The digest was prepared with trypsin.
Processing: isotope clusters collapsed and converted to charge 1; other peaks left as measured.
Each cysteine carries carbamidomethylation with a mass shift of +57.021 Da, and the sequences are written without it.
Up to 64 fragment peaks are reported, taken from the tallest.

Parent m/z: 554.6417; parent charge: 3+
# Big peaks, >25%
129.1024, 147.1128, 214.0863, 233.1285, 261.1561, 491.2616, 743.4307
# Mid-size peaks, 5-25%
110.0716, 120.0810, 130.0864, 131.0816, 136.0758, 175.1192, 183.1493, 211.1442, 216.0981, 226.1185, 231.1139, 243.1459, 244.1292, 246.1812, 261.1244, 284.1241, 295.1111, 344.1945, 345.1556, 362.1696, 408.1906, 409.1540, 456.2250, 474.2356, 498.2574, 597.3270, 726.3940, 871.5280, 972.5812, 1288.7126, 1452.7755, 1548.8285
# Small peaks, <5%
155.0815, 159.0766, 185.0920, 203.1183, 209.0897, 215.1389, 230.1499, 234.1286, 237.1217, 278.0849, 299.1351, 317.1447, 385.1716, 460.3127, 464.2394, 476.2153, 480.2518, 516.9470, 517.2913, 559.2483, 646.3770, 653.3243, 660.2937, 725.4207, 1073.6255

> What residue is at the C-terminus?
Lysine, K.

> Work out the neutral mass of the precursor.
1660.903 Da [(m/z − 1.00728) × 3].

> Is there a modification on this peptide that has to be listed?
None to report.

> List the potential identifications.
1. IPYTNTTKPGETLVK, 0.99

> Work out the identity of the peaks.
y1-H2O = 129.10, y1-NH3 = 130.09, Imm-Y = 136.08, y1 = 147.11, a2 = 183.15, b2 = 211.14, y2 = 246.18, internal PGE = 284.12, internal TNT-H2O = 299.14, internal TNT = 317.14, internal PYT = 362.17, internal PGET = 385.17, y4 = 460.31, internal PYTN = 476.22, internal PGETL = 498.26, y14+++ = 516.95, internal PGETLV = 597.33, y6 = 646.38, y7-H2O = 725.42, y13++ = 726.39, y7 = 743.43, y8 = 871.53, y9 = 972.58, y10 = 1073.63, y12 = 1288.71, y14 = 1548.83